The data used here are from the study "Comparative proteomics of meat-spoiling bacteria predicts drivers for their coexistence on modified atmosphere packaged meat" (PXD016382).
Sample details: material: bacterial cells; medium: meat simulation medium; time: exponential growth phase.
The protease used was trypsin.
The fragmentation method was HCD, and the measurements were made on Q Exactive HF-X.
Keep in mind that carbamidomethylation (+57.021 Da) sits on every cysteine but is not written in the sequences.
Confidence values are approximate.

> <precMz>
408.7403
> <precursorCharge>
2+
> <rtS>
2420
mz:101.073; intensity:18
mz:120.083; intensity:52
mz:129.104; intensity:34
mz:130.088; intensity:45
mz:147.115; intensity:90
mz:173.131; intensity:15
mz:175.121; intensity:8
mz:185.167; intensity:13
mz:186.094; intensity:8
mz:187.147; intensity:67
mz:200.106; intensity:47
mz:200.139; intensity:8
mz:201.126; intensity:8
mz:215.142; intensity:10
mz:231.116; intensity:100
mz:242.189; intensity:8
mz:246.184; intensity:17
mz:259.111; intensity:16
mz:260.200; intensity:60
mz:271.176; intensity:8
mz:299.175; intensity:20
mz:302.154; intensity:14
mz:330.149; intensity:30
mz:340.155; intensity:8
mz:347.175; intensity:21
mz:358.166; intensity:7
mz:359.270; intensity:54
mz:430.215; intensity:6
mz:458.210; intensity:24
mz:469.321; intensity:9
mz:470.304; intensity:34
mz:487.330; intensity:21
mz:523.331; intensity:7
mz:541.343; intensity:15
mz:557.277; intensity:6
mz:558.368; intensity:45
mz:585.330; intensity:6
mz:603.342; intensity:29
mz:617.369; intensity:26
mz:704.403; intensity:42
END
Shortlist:
- [Glu->pyro-Glu]-EFAQVLK (more likely than not)
Assignments:
- 101.073: imm(Q)
- 120.083: imm(F)
- 129.104: y1-H2O
- 130.088: y1-NH3
- 147.115: y1
- 200.106: internal AQ
- 231.116: a2
- 242.189: y2-H2O
- 259.111: b2
- 260.200: y2
- 271.176: y5-NH3^2+
- 299.175: internal AQV
- 302.154: a3
- 330.149: b3
- 347.175: internal FAQ
- 359.270: y3
- 430.215: a4
- 458.210: b4
- 469.321: y4-H2O
- 470.304: y4-NH3
- 487.330: y4
- 541.343: y5-NH3
- 557.277: b5
- 558.368: y5